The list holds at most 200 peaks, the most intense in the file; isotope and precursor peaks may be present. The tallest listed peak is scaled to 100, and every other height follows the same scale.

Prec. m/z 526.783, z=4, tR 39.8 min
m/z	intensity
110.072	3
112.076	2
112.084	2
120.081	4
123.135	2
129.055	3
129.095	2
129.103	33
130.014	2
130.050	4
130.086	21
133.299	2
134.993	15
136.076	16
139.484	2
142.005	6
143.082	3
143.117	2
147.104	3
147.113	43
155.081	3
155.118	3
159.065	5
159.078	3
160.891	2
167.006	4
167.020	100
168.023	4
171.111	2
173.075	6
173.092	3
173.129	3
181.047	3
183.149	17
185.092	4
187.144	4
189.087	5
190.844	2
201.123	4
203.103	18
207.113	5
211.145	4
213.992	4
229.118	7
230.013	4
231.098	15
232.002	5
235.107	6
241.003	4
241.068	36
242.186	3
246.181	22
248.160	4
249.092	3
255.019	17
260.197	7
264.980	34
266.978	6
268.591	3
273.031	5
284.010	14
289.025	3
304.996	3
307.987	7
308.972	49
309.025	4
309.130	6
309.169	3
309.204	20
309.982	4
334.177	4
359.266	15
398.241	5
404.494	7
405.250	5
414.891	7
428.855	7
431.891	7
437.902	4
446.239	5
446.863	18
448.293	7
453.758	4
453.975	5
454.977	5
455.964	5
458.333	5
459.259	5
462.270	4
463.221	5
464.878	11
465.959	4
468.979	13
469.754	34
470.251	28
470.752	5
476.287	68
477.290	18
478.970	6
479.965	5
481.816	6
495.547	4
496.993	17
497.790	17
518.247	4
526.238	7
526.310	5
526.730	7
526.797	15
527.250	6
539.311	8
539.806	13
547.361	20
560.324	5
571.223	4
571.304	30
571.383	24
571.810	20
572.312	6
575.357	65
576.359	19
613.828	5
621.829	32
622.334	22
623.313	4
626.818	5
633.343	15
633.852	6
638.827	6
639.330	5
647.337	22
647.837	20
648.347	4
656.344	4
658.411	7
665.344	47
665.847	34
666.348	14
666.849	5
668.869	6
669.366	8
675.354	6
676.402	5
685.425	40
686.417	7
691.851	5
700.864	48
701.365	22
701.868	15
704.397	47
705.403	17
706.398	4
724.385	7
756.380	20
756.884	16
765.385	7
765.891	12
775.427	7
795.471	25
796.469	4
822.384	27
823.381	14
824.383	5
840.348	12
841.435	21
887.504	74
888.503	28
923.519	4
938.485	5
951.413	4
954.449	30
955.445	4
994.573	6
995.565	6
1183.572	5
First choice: KIYAVEASTM[+15.9949]AQHAEVLVK (prob. 0.99)
PTMs: oxidation on M10 | Formula: C93H154N24O29S | Bonds covered: 16 of 18 | Taxon: Homo sapiens
Peak labels:
  476.287 b4
  575.357 b5
  700.864 y13++
  704.397 b6
  665.344 y12++
  147.113 y1
  665.847 y12++ isotope
  129.103 y1-H2O
  621.829 y11++
  571.304 y10++
  795.471 y7
  622.334 y11++ isotope
  701.365 y13++ isotope
  246.181 y2
  130.086 y1-NH3
  841.435 y16-H2O++
  571.810 y10++ isotope
  547.361 a5
  756.380 y14-H2O++
  576.359 b5 isotope
  477.290 b4 isotope
  705.403 b6 isotope
  497.790 y9++
  756.884 y14-H2O++ isotope
  136.076 immonium Y
  633.343 y12-CH4SO++
  701.868 y13++ 2nd isotope
  359.266 y3
  666.348 y12++ 2nd isotope
  765.891 y14++ isotope
  669.366 y13-CH4SO++ isotope
  658.411 y6
  765.385 y14++
  775.427 b7
  448.293 a4
  414.891 y11+++
  668.869 y13-CH4SO++
  994.573 y9
  572.312 y10++ 2nd isotope
  691.851 y13-H2O++
  676.402 a6
  458.333 y4
  463.221 internal YAVE
  666.849 y12++ 3rd isotope
  405.250 b3
  398.241 y7++
  459.259 b4-NH3
  796.469 y7 isotope
  923.519 y8
  656.344 y12-H2O++
  334.177 internal YAV
  462.270 y8++
  453.758 y8-NH3++
  242.186 b2
  110.072 immonium H

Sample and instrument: Sample origin: Homo sapiens. The protease here was trypsin. Precursors were fragmented using HCD.